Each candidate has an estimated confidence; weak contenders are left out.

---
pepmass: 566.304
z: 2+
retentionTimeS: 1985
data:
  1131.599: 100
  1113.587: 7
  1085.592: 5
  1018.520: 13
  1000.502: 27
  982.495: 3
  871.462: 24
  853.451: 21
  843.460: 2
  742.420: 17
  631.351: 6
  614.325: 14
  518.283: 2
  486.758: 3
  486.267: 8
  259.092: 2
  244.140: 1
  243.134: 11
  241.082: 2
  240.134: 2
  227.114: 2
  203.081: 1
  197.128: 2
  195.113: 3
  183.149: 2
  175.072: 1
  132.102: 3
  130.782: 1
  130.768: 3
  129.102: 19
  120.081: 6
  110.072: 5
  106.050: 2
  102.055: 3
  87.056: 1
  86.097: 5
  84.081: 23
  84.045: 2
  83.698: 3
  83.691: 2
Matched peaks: 132.102 (y1 +L), 518.283 (y4 +KEE), 244.140 (b2 +SR), 486.267 (b4 +IE), 614.325 (b5 +Q), 742.420 (b6 +K), 871.462 (b7 +E), 1000.502 (b8 +E), 243.134 (y2-H2O), 227.114 (b2-NH3), 853.451 (b7-H2O), 982.495 (b8-H2O), 1131.599 (parent), 84.045 (immonium E-H2O), 84.081 (immonium K-NH3), 86.097 (immonium L/I), 102.055 (immonium E)
Best hit: SRIEQKEEL [0.90]; or SRLQEKEEL [0.05]
Different peptides fit this precursor.
PTMs: none | Intensity explained: 74% | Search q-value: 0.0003 | From protein: SUMO-activating enzyme subunit 2 (UBA2, Q9UBT2) | Location: 625-633 | Protein's organism: Homo sapiens | Stretches of unproven order: S1-R2, I3-E4

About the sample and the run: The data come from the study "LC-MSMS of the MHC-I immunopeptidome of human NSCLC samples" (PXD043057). Biological source: Homo sapiens. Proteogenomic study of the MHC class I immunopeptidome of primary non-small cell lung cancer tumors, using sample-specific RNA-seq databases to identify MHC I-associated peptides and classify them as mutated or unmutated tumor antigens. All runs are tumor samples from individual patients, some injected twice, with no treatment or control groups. Sample conditions: material: lung tumor tissue; clinical group: non-small cell lung carcinoma; extract: MHC class I immunoprecipitation (W6/32), eluted peptides. The peptides under study were measured in the absence of a protease digestion step. Run on orbitrap.